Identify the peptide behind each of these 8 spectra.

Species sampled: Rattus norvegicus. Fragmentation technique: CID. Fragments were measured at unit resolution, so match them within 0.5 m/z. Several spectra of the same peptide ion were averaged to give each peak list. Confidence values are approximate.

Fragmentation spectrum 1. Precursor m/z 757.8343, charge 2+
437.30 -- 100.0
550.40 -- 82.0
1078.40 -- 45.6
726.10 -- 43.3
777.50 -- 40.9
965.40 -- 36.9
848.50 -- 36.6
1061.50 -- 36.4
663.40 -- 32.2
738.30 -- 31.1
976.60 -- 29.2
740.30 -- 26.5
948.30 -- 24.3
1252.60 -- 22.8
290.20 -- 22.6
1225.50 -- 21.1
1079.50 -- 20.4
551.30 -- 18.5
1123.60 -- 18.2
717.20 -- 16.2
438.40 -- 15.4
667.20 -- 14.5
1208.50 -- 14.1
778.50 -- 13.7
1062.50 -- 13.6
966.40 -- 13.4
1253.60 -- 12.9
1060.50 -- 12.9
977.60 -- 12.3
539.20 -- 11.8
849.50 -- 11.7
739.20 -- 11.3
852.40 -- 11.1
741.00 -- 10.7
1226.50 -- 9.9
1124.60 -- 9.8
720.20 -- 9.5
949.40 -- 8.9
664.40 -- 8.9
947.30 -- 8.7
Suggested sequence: DM(+15.99)EM(+15.99)QANLLFDR
Certainty: very strong, 99%
Lower-ranked matches: none
Stretches of unproven order: D1-M2, D11-R12
Peak labels: 290.20 (y2), 437.30 (y3), 438.40 (y3 13C), 539.20 (b4), 550.40 (y4), 551.30 (y4 13C), 663.40 (y5), 664.40 (y5 13C), 667.20 (b5), 720.20 (b6-H2O), 738.30 (b6), 739.20 (b6 13C), 777.50 (y6), 778.50 (y6 13C), 848.50 (y7), 849.50 (y7 13C), 852.40 (b7), 947.30 (b8-H2O), 948.30 (b8-NH3), 949.40 (b8-NH3 13C), 965.40 (b8), 966.40 (b8 13C), 976.60 (y8), 977.60 (y8 13C), 1060.50 (b9-H2O), 1061.50 (b9-NH3), 1062.50 (b9-NH3 13C), 1078.40 (b9), 1079.50 (b9 13C), 1123.60 (y9), 1124.60 (y9 13C), 1208.50 (b10-NH3), 1225.50 (b10), 1226.50 (b10 13C), 1252.60 (y10), 1253.60 (y10 13C)

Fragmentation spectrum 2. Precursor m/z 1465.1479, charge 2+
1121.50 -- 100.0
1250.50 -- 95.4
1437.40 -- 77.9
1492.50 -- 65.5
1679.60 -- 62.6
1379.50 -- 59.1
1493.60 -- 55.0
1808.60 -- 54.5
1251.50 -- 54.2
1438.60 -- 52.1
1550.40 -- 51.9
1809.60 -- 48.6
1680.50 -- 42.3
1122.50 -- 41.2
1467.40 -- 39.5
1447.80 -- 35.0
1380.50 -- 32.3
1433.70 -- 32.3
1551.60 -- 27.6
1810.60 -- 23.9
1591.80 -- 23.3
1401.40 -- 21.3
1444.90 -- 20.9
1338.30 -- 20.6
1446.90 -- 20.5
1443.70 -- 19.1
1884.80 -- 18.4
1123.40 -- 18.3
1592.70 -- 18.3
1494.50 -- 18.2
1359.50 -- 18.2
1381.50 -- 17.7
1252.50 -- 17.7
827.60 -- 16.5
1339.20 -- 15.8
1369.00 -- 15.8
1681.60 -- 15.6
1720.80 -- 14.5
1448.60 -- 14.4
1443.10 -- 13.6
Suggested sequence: DEEEAEITEYEVLEEPEEYVVEEK
Certainty: strong, 90%
Lower-ranked matches: none
Stretches of unproven order: D1-Y10, P16-K24
Peak labels: 1121.50 (y9), 1122.50 (y9 13C), 1250.50 (y10), 1251.50 (y10 13C), 1338.30 (b11), 1339.20 (b11 13C), 1379.50 (y11), 1380.50 (y11 13C), 1437.40 (b12), 1438.60 (b12 13C), 1492.50 (y12), 1493.60 (y12 13C), 1550.40 (b13), 1551.60 (b13 13C), 1591.80 (y13), 1592.70 (y13 13C), 1679.60 (b14), 1680.50 (b14 13C), 1720.80 (y14), 1808.60 (b15), 1809.60 (b15 13C)

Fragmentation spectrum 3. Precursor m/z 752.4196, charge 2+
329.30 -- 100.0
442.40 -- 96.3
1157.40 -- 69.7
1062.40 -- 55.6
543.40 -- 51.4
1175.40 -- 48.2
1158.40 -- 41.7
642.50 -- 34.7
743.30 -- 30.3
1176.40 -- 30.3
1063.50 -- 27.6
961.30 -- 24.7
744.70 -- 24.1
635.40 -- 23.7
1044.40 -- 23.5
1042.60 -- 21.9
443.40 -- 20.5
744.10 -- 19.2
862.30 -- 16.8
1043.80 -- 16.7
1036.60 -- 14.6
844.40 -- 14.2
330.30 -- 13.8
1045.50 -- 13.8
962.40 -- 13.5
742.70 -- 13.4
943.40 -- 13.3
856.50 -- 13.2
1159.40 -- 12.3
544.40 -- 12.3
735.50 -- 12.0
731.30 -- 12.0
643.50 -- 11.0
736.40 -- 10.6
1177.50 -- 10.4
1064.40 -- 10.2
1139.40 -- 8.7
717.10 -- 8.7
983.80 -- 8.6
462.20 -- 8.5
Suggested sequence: AGSFVWTLVTLPGR
Certainty: very strong, 99%
Lower-ranked matches: none
Stretches of unproven order: G2-V5, T7-L8, P12-R14
Peak labels: 329.30 (y3), 442.40 (y4), 443.40 (y4 13C), 462.20 (b5), 543.40 (y5), 544.40 (y5 13C), 642.50 (y6), 643.50 (y6 13C), 717.10 (y13²⁺), 731.30 (b7-H2O), 743.30 (precursor-H2O²⁺), 844.40 (b8-H2O), 856.50 (y8), 862.30 (b8), 943.40 (b9-H2O), 1042.60 (y9), 1044.40 (b10-H2O), 1045.50 (b10-H2O 13C), 1062.40 (b10), 1063.50 (b10 13C), 1175.40 (b11), 1176.40 (b11 13C)

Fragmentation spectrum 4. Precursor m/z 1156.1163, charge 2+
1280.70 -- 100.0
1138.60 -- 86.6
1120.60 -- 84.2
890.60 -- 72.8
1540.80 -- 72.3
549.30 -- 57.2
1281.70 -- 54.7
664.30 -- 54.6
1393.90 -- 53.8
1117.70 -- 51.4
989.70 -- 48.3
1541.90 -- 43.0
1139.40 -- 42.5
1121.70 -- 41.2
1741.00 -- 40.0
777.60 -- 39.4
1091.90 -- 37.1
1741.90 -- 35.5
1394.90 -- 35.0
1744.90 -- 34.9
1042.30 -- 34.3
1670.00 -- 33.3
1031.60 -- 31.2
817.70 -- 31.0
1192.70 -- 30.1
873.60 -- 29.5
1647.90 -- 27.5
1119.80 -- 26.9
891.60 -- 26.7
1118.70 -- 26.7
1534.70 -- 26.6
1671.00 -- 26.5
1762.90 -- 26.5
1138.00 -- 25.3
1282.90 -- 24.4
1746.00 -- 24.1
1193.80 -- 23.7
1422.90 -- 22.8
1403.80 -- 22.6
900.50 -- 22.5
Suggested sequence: EVKDVAEFLYQVLIDSMALK
Certainty: very strong, 99%
Lower-ranked matches: none
Stretches of unproven order: K3-V5, S16-K20
Peak labels: 549.30 (y5), 664.30 (y6), 777.60 (y7), 873.60 (y8-NH3), 890.60 (y8), 891.60 (y8 13C), 900.50 (b8-H2O), 989.70 (y9), 1031.60 (b9), 1042.30 (y18²⁺), 1091.90 (y19²⁺), 1117.70 (y10), 1118.70 (y10 13C), 1280.70 (y11), 1281.70 (y11 13C), 1393.90 (y12), 1394.90 (y12 13C), 1403.80 (b12-H2O), 1534.70 (b13), 1540.80 (y13), 1541.90 (y13 13C), 1647.90 (b14), 1670.00 (y14), 1671.00 (y14 13C), 1741.00 (y15), 1741.90 (y15 13C), 1744.90 (b15-H2O), 1762.90 (b15)

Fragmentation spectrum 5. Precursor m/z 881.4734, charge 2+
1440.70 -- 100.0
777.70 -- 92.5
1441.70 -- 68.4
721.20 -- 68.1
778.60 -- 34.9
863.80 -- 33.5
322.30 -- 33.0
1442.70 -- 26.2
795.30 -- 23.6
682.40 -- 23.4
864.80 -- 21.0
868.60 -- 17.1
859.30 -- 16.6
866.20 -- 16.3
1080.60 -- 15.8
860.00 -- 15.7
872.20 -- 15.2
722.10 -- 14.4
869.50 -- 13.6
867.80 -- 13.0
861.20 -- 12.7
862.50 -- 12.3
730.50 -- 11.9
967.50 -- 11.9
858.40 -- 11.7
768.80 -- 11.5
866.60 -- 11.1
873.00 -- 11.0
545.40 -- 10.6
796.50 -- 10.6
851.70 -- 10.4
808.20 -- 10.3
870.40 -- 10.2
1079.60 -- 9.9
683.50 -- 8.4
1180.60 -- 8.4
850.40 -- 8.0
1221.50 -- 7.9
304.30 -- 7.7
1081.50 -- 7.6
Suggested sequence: AHLPYTNAVLHEIQR
Certainty: very strong, 99%
Lower-ranked matches: none
Stretches of unproven order: A1-H2, P4-Y5, N7-A8, E12-I13, Q14-R15
Peak labels: 304.30 (b3-H2O), 322.30 (b3), 545.40 (y4), 682.40 (y5), 721.20 (y12²⁺), 730.50 (b13²⁺), 777.70 (y13²⁺), 795.30 (y6), 850.40 (b8-H2O), 868.60 (b8), 967.50 (b9), 1079.60 (y9), 1080.60 (b10), 1081.50 (b10 13C), 1180.60 (y10), 1440.70 (y12), 1441.70 (y12 13C)

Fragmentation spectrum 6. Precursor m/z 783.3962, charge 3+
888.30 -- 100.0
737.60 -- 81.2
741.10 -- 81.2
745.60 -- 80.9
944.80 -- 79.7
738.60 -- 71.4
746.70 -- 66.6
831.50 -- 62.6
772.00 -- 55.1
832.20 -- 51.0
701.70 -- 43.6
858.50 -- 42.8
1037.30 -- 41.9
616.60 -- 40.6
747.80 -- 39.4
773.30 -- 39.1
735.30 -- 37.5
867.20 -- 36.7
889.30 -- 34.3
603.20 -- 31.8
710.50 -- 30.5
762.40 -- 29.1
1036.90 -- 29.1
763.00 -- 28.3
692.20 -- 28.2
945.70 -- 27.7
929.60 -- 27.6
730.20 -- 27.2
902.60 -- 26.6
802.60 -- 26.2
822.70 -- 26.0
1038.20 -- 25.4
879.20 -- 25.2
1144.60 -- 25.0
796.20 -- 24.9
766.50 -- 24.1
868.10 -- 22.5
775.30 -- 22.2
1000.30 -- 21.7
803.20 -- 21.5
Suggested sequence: GAFGQLLADHGHSQALEALQER
Certainty: very strong, 99%
Lower-ranked matches: none
Stretches of unproven order: G1-A2, G4-Q5, D9-H12, S13-Q14, L19-R22
Peak labels: 603.20 (b12²⁺), 616.60 (y5), 710.50 (b14²⁺), 741.10 (y20³⁺), 745.60 (y6), 796.20 (y14²⁺), 802.60 (b16²⁺), 822.70 (y15-H2O²⁺), 831.50 (y15²⁺), 858.50 (y7), 867.20 (b17²⁺), 879.20 (y16-H2O²⁺), 888.30 (y16²⁺), 902.60 (b18²⁺), 929.60 (y8), 944.80 (y17²⁺), 1037.30 (y19²⁺), 1144.60 (y10)

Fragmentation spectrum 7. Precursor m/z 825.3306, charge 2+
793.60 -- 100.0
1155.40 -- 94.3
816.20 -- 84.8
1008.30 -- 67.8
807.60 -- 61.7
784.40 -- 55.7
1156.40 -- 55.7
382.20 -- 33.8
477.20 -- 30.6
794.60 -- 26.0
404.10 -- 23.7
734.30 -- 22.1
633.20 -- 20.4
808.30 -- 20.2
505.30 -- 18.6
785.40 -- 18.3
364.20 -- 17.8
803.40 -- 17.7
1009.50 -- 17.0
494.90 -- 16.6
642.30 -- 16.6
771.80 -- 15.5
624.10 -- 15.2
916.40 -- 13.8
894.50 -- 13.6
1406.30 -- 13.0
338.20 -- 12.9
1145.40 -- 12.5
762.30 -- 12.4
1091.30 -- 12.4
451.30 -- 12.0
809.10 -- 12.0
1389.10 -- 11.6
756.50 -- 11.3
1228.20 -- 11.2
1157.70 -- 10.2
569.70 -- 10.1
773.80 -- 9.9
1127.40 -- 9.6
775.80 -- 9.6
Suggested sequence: C(+39.99)HTIM(+15.99)NC(+57.02)TQTC(+57.02)PK
Certainty: very strong, 99%
Lower-ranked matches: none
Stretches of unproven order: C1-T3, P12-K13
Peak labels: 364.20 (b3-H2O), 382.20 (b3), 404.10 (y3), 477.20 (b4-H2O), 505.30 (y4), 624.10 (b5-H2O), 633.20 (y5), 642.30 (b5), 734.30 (y6), 816.20 (precursor-H2O²⁺), 894.50 (y7), 916.40 (b7), 1008.30 (y8), 1127.40 (b9-H2O), 1145.40 (b9), 1155.40 (y9), 1156.40 (y9 13C), 1406.30 (b11)

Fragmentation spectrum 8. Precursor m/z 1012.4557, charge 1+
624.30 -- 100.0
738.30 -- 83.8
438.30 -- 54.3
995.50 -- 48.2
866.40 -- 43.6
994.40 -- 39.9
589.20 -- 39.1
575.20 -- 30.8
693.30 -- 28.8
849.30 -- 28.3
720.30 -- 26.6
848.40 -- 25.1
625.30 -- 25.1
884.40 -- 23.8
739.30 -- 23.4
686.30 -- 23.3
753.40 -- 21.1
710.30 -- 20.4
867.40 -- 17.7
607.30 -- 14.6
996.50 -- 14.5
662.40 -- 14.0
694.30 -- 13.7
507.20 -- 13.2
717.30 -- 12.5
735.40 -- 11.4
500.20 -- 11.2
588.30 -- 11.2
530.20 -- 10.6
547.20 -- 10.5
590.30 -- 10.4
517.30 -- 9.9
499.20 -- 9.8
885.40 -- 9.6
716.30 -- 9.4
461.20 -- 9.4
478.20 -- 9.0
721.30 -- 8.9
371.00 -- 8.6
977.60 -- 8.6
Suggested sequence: AGMEWYQK
Certainty: very strong, 99%
Lower-ranked matches: none
Stretches of unproven order: A1-G2
Peak labels: 438.30 (y3), 547.20 (a5), 575.20 (b5), 607.30 (y4-NH3), 624.30 (y4), 625.30 (y4 13C), 710.30 (a6), 720.30 (b6-H2O), 721.30 (b6-H2O 13C), 735.40 (y5-H2O), 738.30 (b6), 739.30 (b6 13C), 753.40 (y5), 848.40 (b7-H2O), 866.40 (b7), 867.40 (b7 13C), 884.40 (y6), 885.40 (y6 13C), 994.40 (precursor-H2O)